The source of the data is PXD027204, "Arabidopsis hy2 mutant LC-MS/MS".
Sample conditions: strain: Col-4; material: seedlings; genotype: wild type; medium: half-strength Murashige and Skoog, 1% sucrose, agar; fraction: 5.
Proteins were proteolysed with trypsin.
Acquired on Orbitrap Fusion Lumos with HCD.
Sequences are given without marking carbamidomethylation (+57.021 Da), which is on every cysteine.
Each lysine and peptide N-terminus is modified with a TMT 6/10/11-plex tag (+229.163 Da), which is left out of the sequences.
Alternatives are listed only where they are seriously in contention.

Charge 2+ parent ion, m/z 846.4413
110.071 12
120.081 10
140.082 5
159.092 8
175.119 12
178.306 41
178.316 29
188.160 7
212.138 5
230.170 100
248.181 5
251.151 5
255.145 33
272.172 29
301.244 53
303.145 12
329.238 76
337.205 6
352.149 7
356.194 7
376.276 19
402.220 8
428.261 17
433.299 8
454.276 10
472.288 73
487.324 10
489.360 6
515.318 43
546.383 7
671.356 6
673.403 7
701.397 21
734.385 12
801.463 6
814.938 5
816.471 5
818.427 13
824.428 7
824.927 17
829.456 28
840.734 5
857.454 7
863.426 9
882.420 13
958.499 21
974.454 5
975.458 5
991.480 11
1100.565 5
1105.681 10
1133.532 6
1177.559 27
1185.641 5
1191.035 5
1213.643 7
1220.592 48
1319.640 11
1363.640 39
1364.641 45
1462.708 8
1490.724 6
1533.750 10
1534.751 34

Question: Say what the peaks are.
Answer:
175.12  y1
272.17  y2
472.29  y4
734.39  y6
863.43  y7
991.48  y8
1177.56  y9
1363.64  y10
329.24  b1
515.32  b2
701.40  b3
829.46  b4
958.50  b5
1220.59  b7
255.15  y2-17
356.19  y3-17
454.28  y4-18
974.45  y8-17
301.24  a1
487.32  a2
673.40  a3
801.46  a4
120.08  imm(F)
159.09  imm(W)
230.17  tag ion
975.46  y8-17 iso1
1364.64  y10 iso1

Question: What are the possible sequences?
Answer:
1. VWWQEFDVTPR | 0.99

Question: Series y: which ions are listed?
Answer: y1, y2, y4, y6, y7, y8, y9 and y10.

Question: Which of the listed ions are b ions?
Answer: b1, b2, b3, b4, b5 and b7.

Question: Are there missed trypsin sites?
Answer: It has none.